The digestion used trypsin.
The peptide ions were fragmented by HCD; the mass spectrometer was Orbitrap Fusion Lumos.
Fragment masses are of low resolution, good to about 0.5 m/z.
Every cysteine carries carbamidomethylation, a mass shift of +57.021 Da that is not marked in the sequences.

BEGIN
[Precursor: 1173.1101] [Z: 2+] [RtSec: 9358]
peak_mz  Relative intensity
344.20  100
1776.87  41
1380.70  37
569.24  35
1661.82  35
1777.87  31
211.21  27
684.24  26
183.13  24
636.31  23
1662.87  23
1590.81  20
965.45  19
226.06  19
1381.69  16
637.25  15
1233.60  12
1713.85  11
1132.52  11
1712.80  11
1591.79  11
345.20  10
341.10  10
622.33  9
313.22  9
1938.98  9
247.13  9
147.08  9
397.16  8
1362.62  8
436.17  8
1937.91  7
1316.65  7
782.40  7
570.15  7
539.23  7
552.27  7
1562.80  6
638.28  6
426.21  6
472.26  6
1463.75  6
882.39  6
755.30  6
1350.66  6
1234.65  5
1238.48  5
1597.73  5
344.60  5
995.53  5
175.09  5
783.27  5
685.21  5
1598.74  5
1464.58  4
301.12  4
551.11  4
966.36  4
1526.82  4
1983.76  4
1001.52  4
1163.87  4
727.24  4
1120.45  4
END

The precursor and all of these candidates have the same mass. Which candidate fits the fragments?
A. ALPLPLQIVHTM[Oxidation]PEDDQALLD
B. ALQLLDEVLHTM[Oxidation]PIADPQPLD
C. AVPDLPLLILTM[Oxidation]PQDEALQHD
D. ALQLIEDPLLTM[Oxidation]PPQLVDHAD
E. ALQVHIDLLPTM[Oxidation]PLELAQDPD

ALQLLDEVLHTM[Oxidation]PIADPQPLD, choice B.

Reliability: 99%
Marked peaks:
  247.13 y2
  344.20 y3
  472.26 y4
  569.24 y5
  684.24 y6
  755.30 y7
  965.45 y9
  1350.66 y12
  1463.75 y13
  782.40 y14(2+)
  313.22 b3
  426.21 b4
  539.23 b5
  882.39 b8
  995.53 b9
  1132.52 b10
  1233.60 b11
  1380.70 b12
  1590.81 b14
  1661.82 b15
  1776.87 b16
  1001.52 b18(2+)
  552.27 y5-17
  636.31 b6-18
  1362.62 b12-18
  570.15 y5 iso1
  685.21 y6 iso1
  966.36 y9 iso1
  1234.65 b11 iso1
  1381.69 b12 iso1
  1464.58 y13 iso1
  1591.79 b14 iso1
  1662.87 b15 iso1
  1777.87 b16 iso1